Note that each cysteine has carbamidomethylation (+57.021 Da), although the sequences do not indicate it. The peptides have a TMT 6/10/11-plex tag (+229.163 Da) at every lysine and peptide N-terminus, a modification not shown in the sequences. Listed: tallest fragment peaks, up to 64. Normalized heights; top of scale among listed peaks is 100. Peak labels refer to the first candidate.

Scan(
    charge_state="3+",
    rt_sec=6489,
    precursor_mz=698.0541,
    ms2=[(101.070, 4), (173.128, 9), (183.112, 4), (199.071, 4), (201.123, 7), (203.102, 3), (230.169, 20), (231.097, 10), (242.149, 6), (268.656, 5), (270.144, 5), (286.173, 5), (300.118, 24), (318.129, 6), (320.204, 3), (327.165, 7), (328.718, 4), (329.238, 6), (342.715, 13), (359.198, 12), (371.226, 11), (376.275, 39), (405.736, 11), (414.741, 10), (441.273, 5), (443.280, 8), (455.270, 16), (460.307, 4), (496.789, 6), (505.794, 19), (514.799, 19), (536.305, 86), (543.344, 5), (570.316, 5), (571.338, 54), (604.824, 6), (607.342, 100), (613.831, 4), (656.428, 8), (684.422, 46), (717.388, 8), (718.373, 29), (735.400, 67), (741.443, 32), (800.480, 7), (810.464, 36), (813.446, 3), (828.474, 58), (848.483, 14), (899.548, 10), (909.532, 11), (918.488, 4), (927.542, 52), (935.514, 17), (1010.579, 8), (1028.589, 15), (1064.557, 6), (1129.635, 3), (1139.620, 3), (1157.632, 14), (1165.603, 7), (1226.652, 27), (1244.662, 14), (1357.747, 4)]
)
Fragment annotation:
ion	m/z
Q immonium	101.070
int. VT-CO	173.128
int. VT-H2O	183.112
int. VT	201.123
int. TE-CO	203.102
tag ion	230.169
int. TE	231.097
int. QI	242.149
y2 2+	268.656
int. TES-H2O	300.118
int. TES	318.129
b1	329.238
y1	376.275
b2	443.280
y2	536.305
a3	543.344
b3	571.338
y3	607.342
a4	656.428
b4	684.422
y4-H2O	717.388
y4-NH3	718.373
y4	735.400
b5	741.443
a6	800.480
b6-H2O	810.464
b6	828.474
y5	848.483
a7	899.548
b7-H2O	909.532
y6-NH3	918.488
b7	927.542
y6	935.514
b8-H2O	1010.579
b8	1028.589
y7	1064.557
a9	1129.635
b9-H2O	1139.620
b9	1157.632
y8	1165.603
b10-H2O	1226.652
b10	1244.662
b11	1357.747
Best match: VNQIGSVTESLQACK, 0.70 / VNQIGSVTESIQACK, 0.30
Observed mass: 2091.140 Da

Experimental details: Biological source: Felis catus. Recorded for this sample: material: kidney cortex. Digestion: trypsin. Acquired on Orbitrap Fusion Lumos.